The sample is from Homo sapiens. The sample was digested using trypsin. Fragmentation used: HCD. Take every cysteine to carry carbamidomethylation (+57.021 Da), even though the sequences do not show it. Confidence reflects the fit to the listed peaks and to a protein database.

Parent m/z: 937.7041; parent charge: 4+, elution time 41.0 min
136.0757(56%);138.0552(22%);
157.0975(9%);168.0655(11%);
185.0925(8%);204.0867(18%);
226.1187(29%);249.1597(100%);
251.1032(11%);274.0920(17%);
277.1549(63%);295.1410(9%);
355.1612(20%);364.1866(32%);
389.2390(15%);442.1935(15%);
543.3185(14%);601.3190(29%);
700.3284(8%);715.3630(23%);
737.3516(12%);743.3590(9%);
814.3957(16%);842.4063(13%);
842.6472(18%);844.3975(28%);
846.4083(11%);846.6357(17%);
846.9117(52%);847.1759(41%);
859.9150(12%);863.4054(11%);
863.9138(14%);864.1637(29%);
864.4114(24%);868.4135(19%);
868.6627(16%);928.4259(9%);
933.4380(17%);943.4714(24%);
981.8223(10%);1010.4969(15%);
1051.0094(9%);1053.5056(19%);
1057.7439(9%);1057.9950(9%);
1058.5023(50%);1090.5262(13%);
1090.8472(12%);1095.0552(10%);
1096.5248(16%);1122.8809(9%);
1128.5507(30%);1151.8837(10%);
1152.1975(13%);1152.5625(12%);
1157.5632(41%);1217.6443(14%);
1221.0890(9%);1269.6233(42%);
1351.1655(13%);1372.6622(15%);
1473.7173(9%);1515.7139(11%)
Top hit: LYSPQESGALYPHDTHLLHNTSQVDVENPDLEK selected as M+1
Match confidence: 90%
Other candidates: none
Elemental formula: C164H248N44O57
Explained intensity: 63%
Measured neutral mass: 3746.787 Da (M+1 peak)
Ion assignments:
136.0757(56%) Y immonium;138.0552(22%) unassigned;
157.0975(9%) internal SP-CO;168.0655(11%) unassigned;
185.0925(8%) internal SP;204.0867(18%) unassigned;
226.1187(29%) internal PQ;249.1597(100%) a2;
251.1032(11%) internal YS;274.0920(17%) unassigned;
277.1549(63%) b2;295.1410(9%) unassigned;
355.1612(20%) internal PQE;364.1866(32%) b3;
389.2390(15%) y3;442.1935(15%) internal SPQE;
543.3185(14%) unassigned;601.3190(29%) y5;
700.3284(8%) b6-H2O;715.3630(23%) y6;
737.3516(12%) y13^2+;743.3590(9%) unassigned;
814.3957(16%) y21^3+;842.4063(13%) unassigned;
842.6472(18%) unassigned;844.3975(28%) y7;
846.4083(11%) unassigned;846.6357(17%) unassigned;
846.9117(52%) unassigned;847.1759(41%) unassigned;
859.9150(12%) unassigned;863.4054(11%) unassigned;
863.9138(14%) unassigned;864.1637(29%) unassigned;
864.4114(24%) unassigned;868.4135(19%) y31^4+;
868.6627(16%) y31^4+ iso1;928.4259(9%) unassigned;
933.4380(17%) b9;943.4714(24%) y8;
981.8223(10%) unassigned;1010.4969(15%) y27^3+;
1051.0094(9%) unassigned;1053.5056(19%) y28^3+;
1057.7439(9%) unassigned;1057.9950(9%) unassigned;
1058.5023(50%) y9;1090.5262(13%) unassigned;
1090.8472(12%) unassigned;1095.0552(10%) y19^2+;
1096.5248(16%) unassigned;1122.8809(9%) unassigned;
1128.5507(30%) y30^3+;1151.8837(10%) unassigned;
1152.1975(13%) unassigned;1152.5625(12%) y20^2+;
1157.5632(41%) y10;1217.6443(14%) unassigned;
1221.0890(9%) y21^2+;1269.6233(42%) y22^2+;
1351.1655(13%) y23^2+;1372.6622(15%) y12;
1473.7173(9%) y13;1515.7139(11%) unassigned